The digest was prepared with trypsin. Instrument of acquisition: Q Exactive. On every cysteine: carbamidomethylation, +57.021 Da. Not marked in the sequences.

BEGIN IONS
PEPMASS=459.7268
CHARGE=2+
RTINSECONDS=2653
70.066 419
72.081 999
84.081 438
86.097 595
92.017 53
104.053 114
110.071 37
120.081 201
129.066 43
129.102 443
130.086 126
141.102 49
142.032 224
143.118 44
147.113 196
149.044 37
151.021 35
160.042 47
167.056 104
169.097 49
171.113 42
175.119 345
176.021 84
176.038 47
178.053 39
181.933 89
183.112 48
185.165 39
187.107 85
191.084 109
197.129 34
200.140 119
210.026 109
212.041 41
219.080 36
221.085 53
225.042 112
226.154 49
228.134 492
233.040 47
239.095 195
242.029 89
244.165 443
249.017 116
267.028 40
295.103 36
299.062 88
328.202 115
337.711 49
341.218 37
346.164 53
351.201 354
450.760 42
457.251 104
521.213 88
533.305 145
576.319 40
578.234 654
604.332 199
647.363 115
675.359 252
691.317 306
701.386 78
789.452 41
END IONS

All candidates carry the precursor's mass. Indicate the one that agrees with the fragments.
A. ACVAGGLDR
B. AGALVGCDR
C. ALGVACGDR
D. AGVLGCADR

Best fit: D
Matched b and y ions stand at 1 for A, 2 for B, 3 for C and 8 for D.

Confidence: 0.98
Ions assigned: 72.081 (imm V); 86.097 (imm L/I); 129.066 (b2); 175.119 (y1); 200.140 (a3); 228.134 (b3); 341.218 (b4); 346.164 (y6^2+); 521.213 (y4); 578.234 (y5); 691.317 (y6)